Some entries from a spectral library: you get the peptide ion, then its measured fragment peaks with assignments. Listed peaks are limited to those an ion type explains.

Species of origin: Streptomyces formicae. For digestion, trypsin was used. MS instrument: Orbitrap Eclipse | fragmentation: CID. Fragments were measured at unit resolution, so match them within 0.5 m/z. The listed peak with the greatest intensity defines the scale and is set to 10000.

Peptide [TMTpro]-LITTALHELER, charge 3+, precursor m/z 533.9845
mz 342.2 intensity 6133 [y5 2+]
mz 393.7 intensity 3567 [b5-H2O 2+]
mz 398.7 intensity 2524 [y6 2+]
mz 417.2 intensity 2173 [y3]
mz 418.3 intensity 4163 [b1]
mz 434.2 intensity 1084 [y7 2+]
mz 484.8 intensity 1862 [y8 2+]
mz 546.3 intensity 5210 [y4]
mz 547.1 intensity 1111 [y4 isotope]
mz 592.8 intensity 1168 [b8 2+]
mz 632.4 intensity 1338 [b3]
mz 648.8 intensity 1213 [b9 2+]
mz 683.4 intensity 10000 [y5]
mz 684.3 intensity 3679 [y5 isotope]
mz 713.4 intensity 3567 [b10 2+]
mz 715.5 intensity 1400 [b4-H2O]
mz 796.4 intensity 2688 [y6]
mz 804.5 intensity 4114 [b5]
mz 805.5 intensity 1411 [b5 isotope]
mz 867.4 intensity 1136 [y7]
mz 917.5 intensity 4258 [b6]
mz 918.6 intensity 1974 [b6 isotope]
Estimated probability: 0.99

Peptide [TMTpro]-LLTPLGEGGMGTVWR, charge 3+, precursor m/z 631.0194
mz 361.2 intensity 2825 [y2]
mz 460.3 intensity 1616 [y3]
mz 514.8 intensity 1931 [b7 2+]
mz 525.3 intensity 1370 [y10 2+]
mz 531.5 intensity 3831 [b2]
mz 543.4 intensity 3992 [b8 2+]
mz 561.3 intensity 1873 [y4]
mz 562.8 intensity 1033 [b9-H2O 2+]
mz 571.9 intensity 10000 [b9 2+]
mz 582.1 intensity 1953 [y11 2+]
mz 600.4 intensity 1195 [y5-H2O]
mz 614.3 intensity 5669 [b3-H2O]
mz 618.3 intensity 6753 [y5]
mz 619.3 intensity 3508 [y5 isotope]
mz 637.4 intensity 1071 [b10 2+]
mz 665.9 intensity 2151 [b11 2+]
mz 716.4 intensity 1514 [b12 2+]
mz 749.4 intensity 1166 [y6]
mz 756.9 intensity 4490 [b13-H2O 2+]
mz 765.9 intensity 1047 [b13 2+]
mz 806.4 intensity 2321 [y7]
mz 807.5 intensity 767 [y7 isotope]
mz 842.6 intensity 2336 [b5]
mz 843.6 intensity 682 [b5 isotope]
mz 845.4 intensity 718 [y8-H2O]
mz 858.9 intensity 1140 [b14 2+]
mz 863.5 intensity 2769 [y8]
mz 864.4 intensity 865 [y8 isotope]
mz 1049.5 intensity 1387 [y10]
mz 1050.5 intensity 706 [y10 isotope]
Estimated probability: 0.99